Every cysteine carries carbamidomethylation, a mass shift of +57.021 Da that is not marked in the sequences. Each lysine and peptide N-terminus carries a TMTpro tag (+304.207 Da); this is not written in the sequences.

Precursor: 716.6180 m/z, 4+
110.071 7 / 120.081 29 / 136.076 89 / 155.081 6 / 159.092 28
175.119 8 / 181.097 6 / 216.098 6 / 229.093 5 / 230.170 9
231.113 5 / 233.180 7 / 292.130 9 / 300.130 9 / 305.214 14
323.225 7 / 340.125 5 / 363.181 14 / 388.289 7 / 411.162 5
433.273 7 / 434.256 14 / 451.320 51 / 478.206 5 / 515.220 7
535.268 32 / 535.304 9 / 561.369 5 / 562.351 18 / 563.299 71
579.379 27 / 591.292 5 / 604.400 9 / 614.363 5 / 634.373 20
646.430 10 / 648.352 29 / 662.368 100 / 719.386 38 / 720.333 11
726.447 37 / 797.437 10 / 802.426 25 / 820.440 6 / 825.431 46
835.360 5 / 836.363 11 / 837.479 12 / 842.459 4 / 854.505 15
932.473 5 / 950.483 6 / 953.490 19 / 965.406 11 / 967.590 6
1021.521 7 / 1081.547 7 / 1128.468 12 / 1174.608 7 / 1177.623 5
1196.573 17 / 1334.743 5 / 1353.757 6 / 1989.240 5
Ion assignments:
451.320 → y1 +K
579.379 → y2 +Q
726.447 → y3 +F
854.505 → y4 +Q
967.590 → y5 +L
434.256 → b1 +E
563.299 → b2 +E
662.368 → b3 +V
825.431 → b4 +Y
953.490 → b5 +Q
1081.547 → b6 +Q
1196.573 → b7 +D
561.369 → y2-18
562.351 → y2-17
837.479 → y4-17
535.304 → a2
634.373 → a3
797.437 → a4
216.098 → int. SQ
229.093 → int. NN
292.130 → int. YQ
300.130 → int. NNA
120.081 → F immonium
136.076 → Y immonium
159.092 → W immonium
305.214 → whole tag
Top candidate: EEVYQQDWSQNNALQFQK, 0.99
Formula: C115[13C]14H193N29[15N]4O40 | Calculated monoisotopic mass: 2862.4434 Da | Explained intensity: 65% | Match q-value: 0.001 | Protein: Glutamate receptor ionotropic, NMDA 2A (Grin2a, Q00959) | Neutral mass: 2862.443 Da

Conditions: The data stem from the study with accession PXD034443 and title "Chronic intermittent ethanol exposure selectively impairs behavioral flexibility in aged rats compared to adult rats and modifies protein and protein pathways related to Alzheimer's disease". Species sampled: Rattus norvegicus. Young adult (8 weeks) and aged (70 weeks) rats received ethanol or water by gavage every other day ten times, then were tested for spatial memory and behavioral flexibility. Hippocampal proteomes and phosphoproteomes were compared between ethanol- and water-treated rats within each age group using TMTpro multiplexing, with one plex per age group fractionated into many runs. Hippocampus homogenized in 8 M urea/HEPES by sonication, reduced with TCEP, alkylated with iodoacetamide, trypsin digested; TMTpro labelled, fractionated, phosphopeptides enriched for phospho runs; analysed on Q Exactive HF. Experimental condition: material: hippocampus; time: aged (70 weeks old at start); tmt mix: ethanol gavage and water gavage rats; fraction: 22. The proteins underwent trypsin digestion. The instrument was Q Exactive HF.